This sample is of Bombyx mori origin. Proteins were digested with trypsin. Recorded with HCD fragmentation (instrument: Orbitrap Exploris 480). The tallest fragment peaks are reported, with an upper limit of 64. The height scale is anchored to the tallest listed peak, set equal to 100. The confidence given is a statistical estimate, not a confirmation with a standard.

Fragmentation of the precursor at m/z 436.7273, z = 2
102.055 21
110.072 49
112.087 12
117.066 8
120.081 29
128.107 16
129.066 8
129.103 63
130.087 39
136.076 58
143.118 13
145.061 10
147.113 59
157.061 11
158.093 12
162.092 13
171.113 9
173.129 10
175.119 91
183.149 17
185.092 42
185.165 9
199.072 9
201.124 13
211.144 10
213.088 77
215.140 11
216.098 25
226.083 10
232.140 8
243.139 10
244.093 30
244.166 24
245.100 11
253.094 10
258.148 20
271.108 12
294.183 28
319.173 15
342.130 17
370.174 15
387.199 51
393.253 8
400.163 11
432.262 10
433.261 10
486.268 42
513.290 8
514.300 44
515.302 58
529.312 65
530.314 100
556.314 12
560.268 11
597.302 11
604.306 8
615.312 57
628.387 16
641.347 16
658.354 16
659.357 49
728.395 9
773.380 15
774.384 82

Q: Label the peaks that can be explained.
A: 175.119 y1 +R; 387.199 y3 +PD; 486.268 y4 +V; 615.312 y5 +E; 728.395 y6 +L; 145.061 b2 +SG; 258.148 b3 +L; 158.093 y1-NH3; 370.174 y3-NH3; 597.302 y5-H2O; 117.066 a2; 102.055 immonium E; 112.087 immonium R-NH3

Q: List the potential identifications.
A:
- SGLEVPDR (prob. 99%)